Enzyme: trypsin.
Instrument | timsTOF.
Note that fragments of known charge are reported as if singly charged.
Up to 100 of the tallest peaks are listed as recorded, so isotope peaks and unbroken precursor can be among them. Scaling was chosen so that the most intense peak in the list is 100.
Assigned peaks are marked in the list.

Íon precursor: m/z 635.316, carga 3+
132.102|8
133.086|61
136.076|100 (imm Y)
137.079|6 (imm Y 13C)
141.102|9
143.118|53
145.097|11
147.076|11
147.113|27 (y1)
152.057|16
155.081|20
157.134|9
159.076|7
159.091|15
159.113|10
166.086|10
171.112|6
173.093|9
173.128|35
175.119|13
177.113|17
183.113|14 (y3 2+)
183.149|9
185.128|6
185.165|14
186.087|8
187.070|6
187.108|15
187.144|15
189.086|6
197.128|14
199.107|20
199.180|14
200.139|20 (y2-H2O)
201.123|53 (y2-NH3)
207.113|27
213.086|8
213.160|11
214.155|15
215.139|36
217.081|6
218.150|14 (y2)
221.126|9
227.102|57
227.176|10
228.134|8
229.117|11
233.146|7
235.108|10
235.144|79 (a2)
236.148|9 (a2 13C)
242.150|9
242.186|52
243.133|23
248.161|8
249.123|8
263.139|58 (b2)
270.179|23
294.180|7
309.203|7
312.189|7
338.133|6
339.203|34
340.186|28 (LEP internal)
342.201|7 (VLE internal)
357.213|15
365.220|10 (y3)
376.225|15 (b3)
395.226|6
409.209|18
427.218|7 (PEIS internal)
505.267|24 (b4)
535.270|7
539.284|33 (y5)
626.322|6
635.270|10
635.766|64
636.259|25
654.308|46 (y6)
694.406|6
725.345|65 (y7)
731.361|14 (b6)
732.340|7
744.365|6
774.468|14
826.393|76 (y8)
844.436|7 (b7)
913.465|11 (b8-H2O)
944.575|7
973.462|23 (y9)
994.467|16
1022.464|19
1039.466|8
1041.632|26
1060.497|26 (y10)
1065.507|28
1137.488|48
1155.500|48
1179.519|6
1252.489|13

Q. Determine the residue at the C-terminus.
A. Lysine, K.

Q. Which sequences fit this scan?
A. YVLEPEISFTADSSFAK
Estimated probability: 0.99
Next best: nothing close

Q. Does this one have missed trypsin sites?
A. Zero.